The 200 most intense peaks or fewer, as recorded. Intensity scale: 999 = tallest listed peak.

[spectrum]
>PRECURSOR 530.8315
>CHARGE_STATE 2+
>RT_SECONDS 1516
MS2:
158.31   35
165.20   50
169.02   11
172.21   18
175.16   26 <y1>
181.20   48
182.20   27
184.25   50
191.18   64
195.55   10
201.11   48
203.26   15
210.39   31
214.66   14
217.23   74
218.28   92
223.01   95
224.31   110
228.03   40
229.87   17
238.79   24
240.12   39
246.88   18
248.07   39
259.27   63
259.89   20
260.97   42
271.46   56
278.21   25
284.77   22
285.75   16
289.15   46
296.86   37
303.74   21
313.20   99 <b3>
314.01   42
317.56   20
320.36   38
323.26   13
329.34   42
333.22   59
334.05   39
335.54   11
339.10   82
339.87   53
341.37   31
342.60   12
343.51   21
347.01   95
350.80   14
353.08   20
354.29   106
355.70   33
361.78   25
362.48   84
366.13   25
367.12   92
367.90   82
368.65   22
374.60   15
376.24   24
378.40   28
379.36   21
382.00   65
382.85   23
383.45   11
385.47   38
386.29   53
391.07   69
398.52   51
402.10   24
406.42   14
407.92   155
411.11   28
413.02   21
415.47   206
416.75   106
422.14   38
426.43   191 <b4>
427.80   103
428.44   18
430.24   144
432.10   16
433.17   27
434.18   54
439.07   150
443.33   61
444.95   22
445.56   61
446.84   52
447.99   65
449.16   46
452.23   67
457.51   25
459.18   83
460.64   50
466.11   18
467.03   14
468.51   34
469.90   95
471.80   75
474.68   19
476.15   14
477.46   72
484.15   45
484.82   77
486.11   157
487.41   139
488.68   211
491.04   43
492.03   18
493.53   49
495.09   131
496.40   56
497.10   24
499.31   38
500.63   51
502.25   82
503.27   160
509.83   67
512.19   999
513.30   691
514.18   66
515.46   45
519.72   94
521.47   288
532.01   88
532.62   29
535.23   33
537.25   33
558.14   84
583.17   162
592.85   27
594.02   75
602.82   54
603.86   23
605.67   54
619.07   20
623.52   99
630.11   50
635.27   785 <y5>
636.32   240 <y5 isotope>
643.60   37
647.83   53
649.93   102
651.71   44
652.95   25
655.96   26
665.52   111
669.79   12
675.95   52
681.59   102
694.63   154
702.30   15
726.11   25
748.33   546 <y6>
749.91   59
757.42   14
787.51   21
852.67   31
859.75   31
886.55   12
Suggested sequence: IAKLPYSIR
ID confidence: 0.90
Molecular formula: C50H85N13O12
Mass error: +4.1 ppm
Intensity explained: 16%
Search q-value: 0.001
Order not shown by the fragments: I1-K3, P5-I8

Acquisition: Organism of origin: Trichococcus patagoniensis. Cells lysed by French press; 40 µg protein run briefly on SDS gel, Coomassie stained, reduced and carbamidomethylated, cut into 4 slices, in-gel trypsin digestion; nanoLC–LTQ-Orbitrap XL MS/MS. Sample conditions: strain: DSM 18806T; material: cells; treatment: growth at 30 °C; extract: French press lysate, in-gel tryptic digest; fraction: gel slice a. Digestion protease: trypsin. The fragments were produced by CID. Fragment tolerance: 0.5 m/z.